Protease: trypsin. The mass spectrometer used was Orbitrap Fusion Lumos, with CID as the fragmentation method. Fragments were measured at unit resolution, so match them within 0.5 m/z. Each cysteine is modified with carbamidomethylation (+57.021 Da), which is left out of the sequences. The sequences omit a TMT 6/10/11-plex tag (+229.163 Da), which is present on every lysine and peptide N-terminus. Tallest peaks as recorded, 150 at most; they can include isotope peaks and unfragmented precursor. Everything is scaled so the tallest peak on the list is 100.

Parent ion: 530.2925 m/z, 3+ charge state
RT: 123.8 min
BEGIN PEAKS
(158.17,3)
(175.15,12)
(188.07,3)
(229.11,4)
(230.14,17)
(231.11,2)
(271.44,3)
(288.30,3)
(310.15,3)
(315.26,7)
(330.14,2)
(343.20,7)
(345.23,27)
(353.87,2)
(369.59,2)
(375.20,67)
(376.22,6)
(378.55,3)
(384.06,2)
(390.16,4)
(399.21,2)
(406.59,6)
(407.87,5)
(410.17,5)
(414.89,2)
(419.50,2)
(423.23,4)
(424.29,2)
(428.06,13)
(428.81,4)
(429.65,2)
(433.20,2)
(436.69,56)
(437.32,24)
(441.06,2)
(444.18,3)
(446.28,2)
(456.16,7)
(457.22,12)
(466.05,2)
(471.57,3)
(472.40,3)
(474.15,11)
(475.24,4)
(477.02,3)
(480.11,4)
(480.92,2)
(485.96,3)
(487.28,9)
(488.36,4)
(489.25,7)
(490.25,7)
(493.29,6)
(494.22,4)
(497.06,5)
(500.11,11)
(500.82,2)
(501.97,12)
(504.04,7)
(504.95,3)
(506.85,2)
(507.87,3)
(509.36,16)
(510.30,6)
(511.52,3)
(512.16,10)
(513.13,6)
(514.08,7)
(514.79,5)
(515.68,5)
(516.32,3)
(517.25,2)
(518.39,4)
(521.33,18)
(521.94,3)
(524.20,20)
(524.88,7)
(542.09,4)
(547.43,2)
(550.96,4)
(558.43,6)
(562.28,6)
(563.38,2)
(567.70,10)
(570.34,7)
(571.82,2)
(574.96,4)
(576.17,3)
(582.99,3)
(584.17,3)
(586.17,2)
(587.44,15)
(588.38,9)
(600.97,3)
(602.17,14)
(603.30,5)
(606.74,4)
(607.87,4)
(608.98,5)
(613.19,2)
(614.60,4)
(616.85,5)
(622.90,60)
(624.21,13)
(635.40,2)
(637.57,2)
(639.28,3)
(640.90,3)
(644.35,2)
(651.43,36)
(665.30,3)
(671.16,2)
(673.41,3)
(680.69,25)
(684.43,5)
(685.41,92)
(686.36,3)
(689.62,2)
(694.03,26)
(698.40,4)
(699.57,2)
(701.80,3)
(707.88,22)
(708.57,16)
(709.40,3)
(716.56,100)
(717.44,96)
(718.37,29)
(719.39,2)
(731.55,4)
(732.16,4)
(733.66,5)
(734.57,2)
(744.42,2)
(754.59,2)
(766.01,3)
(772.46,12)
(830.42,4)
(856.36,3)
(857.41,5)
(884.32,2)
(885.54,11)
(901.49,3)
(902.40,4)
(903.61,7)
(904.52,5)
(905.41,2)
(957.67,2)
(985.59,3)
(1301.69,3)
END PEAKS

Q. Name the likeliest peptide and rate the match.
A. CVLDRELEGIR
Confidence: almost certain, 99%

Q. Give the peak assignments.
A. 158.17: y1-NH3; 175.15: y1; 288.30: y2; 345.23: y3; 390.16: b1; 436.69: y7++; 457.22: y4-NH3; 489.25: b2; 501.97: b6++; 587.44: y5; 622.90: b8++; 651.43: b9++; 707.88: b10++; 716.56: y6; 1301.69: b9

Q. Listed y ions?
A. y1, y2, y3, y5, y6 and y7.

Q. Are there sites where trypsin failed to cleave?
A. Missed after R5; count 1.